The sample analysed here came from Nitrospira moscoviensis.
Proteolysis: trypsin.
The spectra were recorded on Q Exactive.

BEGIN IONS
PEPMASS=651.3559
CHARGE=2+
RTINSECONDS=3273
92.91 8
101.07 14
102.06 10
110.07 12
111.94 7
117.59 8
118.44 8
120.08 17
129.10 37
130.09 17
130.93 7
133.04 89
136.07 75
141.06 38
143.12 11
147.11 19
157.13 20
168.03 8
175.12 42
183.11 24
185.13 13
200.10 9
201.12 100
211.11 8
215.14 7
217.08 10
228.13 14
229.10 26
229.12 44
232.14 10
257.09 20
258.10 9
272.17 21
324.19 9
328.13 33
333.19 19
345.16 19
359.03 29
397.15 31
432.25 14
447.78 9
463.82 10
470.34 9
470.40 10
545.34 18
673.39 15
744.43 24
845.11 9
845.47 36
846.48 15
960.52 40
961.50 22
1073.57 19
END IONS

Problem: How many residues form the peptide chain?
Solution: The peptide has 12 residues.

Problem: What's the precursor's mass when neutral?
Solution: 1300.697 Da, found by subtracting 1.00728 from the m/z and multiplying the difference by 2.

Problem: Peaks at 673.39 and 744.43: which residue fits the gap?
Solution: Spacing 71.04 -> alanine (A), residue mass 71.04.

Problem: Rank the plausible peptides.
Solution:
  EVIDTAQLVTGR 0.99

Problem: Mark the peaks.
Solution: y1 175.12; y2 232.14; y3 333.19; y4 432.25; y5 545.34; y6 673.39; y7 744.43; y8 845.47; b2 229.12; b2-H2O 211.11; b3-H2O 324.19; a1 102.06; a2 201.12; imm(Q) 101.07

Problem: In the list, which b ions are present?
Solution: b2.

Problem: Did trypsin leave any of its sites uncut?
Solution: Count: 0.